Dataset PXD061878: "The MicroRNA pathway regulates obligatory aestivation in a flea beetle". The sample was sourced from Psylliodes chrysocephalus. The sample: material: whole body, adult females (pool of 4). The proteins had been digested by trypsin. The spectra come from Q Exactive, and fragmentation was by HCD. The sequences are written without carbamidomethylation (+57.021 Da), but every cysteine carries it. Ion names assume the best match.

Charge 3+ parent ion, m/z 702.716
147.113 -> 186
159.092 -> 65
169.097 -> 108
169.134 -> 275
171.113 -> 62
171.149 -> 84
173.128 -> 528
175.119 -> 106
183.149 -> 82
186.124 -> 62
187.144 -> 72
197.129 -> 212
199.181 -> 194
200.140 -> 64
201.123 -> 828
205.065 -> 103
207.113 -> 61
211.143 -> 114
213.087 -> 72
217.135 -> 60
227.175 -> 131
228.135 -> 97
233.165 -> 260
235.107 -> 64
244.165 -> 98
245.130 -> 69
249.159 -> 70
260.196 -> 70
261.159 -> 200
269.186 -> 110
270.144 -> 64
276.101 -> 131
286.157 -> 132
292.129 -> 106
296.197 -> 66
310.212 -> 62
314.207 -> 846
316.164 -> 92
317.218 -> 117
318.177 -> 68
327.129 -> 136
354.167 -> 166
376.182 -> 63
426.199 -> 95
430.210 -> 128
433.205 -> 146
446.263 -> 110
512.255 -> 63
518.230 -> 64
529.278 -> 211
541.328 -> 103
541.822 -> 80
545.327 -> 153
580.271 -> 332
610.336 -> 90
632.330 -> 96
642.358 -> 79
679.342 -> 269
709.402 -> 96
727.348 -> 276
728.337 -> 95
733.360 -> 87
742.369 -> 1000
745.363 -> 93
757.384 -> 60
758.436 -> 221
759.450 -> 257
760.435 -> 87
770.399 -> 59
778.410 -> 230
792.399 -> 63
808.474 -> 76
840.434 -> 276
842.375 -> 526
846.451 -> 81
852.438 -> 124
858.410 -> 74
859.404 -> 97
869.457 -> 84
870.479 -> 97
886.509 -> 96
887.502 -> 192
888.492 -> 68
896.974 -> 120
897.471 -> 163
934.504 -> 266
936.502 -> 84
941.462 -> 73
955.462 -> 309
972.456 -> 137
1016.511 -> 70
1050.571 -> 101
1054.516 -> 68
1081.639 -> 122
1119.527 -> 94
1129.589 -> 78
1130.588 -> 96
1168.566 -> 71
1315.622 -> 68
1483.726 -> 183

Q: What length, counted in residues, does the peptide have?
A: 21 residues.

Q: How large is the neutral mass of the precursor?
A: A neutral mass of 2105.126 Da follows from (m/z − 1.00728) × 3.

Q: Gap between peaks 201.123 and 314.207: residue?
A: The gap comes to 113.084. The residue that fits is leucine or isoleucine (L/I), residue mass 113.084.

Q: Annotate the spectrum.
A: {"y1+": 147.113, "y2+": 261.159, "y3+": 318.177, "y8+": 727.348, "y9+": 842.375, "y10+": 955.462, "y11+": 1054.516, "y12+": 1168.566, "y13+": 1315.622, "y15+": 1483.726, "y15++": 742.369, "y17++": 840.434, "y18++": 896.974, "b2+": 201.123, "b3+": 314.207, "y15-H2O++": 733.360, "b3-H2O+": 296.197, "a2+": 173.128, "int(LPV)": 310.212, "int(PAF)": 316.164, "int(PAFN)": 430.210, "int(PAFNV)": 529.278, "int(PAFNVI)": 642.358, "y18++ M+1": 897.471}

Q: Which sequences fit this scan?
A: SLILPVPAFNVIN[+0.9840]GGSHAGNK, probability 98%

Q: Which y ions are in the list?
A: y1, y2, y3, y8, y9, y10, y11, y12, y13, y15, y17 and y18.

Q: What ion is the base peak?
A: m/z 742.369 represents y15++, namely the last 15 residues (PAFNVINGGSHAGNK), charge 2+.

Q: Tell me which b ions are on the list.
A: b2 and b3.

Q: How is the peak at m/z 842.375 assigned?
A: Peak at m/z 842.375, assigned y9+: the last 9 residues (NGGSHAGNK), charge 1+.